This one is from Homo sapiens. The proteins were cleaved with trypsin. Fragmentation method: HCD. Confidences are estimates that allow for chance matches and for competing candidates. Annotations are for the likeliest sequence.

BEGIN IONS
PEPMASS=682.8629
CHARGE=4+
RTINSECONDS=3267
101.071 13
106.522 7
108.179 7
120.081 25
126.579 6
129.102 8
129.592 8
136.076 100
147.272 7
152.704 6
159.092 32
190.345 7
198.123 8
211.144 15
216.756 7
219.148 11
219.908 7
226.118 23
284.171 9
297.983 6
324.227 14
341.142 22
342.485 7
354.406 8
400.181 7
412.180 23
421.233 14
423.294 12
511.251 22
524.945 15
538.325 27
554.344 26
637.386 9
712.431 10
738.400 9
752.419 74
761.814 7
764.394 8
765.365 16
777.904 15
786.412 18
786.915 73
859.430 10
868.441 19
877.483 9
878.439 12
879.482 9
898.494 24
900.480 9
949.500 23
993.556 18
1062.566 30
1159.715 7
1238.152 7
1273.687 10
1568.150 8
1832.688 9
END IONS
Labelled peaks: 101.071 = immonium Q | 129.102 = y1-H2O | 136.076 = immonium Y | 198.123 = PQ-CO internal | 211.144 = b2 | 226.118 = PQ internal | 284.171 = y2 | 324.227 = b3 | 412.180 = PQDA internal | 421.233 = y3 | 423.294 = b4 | 511.251 = PQDAV internal | 524.945 = y14+++ | 538.325 = b5 | 637.386 = b6 | 752.419 = b7 | 765.365 = y6 | 777.904 = y14-H2O++ | 786.915 = y14++ | 859.430 = y15-H2O++ | 868.441 = y15++ | 878.439 = y7 | 949.500 = y8 | 993.556 = b9 | 1062.566 = y9
Putative IDs: {"PLLVDVDLQYPQDAVLALTQN(deam)HHK": "70%", "PLLVDVDLQYPQDAVLALTQ(deam)NHHK": "25%"}
Measured neutral mass: 2727.422 Da